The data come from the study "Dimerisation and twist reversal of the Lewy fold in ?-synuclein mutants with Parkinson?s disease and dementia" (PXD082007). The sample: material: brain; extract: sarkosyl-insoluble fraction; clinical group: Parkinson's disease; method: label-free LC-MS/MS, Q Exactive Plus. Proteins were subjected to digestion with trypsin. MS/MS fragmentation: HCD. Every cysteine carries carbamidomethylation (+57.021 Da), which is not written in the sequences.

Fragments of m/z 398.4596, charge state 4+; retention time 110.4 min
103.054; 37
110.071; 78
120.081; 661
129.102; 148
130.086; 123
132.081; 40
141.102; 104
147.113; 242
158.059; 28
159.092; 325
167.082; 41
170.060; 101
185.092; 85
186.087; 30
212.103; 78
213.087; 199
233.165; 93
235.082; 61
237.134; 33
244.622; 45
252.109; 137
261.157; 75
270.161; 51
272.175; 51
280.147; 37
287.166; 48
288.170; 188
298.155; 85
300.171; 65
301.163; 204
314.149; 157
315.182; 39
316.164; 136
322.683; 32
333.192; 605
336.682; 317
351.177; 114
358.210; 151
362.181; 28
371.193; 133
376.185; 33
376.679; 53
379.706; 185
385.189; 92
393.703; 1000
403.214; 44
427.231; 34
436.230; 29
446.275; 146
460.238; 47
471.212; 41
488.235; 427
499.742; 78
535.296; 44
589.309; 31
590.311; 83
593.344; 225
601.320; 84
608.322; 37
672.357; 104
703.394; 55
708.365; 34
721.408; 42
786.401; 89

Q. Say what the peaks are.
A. 110.071 is H immonium; 120.081 is F immonium; 129.102 is y1-H2O; 130.086 is y1-NH3; 147.113 is y1; 159.092 is W immonium; 185.092 is internal PD-CO; 186.087 is internal AN; 212.103 is internal NP; 213.087 is internal PD; 233.165 is internal FI-CO; 235.082 is b2-NH3; 237.134 is internal HV; 244.622 is b4^2; 252.109 is b2; 261.157 is internal FI; 272.175 is internal IW-CO; 300.171 is internal IW; 301.163 is b5^2; 315.182 is y2-H2O; 316.164 is y2-NH3; 333.192 is y2; 336.682 is b6^2; 351.177 is b3; 376.185 is internal DFI; 385.189 is b7-NH3^2; 393.703 is b7^2; 403.214 is y6^2; 436.230 is internal HIAN; 446.275 is y3; 460.238 is y7^2; 471.212 is b4-NH3; 488.235 is b4; 499.742 is b9^2; 593.344 is y4; 601.320 is b5; 672.357 is b6; 708.365 is y5; 786.401 is b7

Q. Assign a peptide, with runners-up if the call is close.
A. NHVHIANPDFIWK 99%

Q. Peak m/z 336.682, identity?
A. m/z 336.682: b6^2, the first 6 residues (NHVHIA), charge 2+.

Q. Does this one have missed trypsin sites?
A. No, none.